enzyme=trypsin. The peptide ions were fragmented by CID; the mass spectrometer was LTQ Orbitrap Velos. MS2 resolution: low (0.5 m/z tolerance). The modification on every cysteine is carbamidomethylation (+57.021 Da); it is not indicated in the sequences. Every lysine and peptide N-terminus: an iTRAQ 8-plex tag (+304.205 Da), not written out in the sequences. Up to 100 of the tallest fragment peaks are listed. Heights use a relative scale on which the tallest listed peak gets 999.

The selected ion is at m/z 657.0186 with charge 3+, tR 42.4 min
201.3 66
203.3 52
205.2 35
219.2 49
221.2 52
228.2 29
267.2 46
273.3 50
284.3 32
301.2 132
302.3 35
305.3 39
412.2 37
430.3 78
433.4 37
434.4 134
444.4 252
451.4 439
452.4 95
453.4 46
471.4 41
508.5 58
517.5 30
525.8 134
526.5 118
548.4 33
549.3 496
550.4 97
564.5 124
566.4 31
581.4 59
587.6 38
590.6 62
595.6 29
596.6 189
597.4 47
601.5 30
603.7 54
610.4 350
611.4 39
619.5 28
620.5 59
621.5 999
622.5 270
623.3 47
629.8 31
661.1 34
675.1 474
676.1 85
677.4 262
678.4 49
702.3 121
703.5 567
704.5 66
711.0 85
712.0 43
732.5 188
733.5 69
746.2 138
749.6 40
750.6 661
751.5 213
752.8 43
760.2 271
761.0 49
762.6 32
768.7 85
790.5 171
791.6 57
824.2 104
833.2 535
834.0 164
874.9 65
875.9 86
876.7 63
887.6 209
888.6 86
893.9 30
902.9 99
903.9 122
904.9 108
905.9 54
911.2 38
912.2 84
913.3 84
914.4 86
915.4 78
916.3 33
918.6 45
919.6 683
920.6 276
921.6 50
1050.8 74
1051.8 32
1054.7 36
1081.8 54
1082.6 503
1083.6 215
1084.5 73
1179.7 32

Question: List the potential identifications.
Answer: EDQIEYHEGLK, probability 0.99

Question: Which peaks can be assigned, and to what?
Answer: y3 621.5 | b5 919.6 | y4 750.6 | b9++ 703.5 | b6 1082.6 | b2 549.3 | b8++ 675.1 | y1 451.4 | b7++ 610.4 | b5 M+1 920.6 | y3 M+1 622.5 | b3 677.4 | y5++ 444.4 | b6 M+1 1083.6 | y4 M+1 751.5 | y5 887.6 | y4-H2O 732.5 | b4 790.5 | b1 434.4 | y6++ 525.8 | y2 564.5 | b2 M+1 550.4 | y1 M+1 452.4 | y5 M+1 888.6 | y9++ 711.0 | y10++ 768.7 | y6 1050.8 | y7++ 590.6 | b4 M+1 791.6 | b3 M+1 678.4 | y1-H2O 433.4 | y6 M+1 1051.8 | y7 1179.7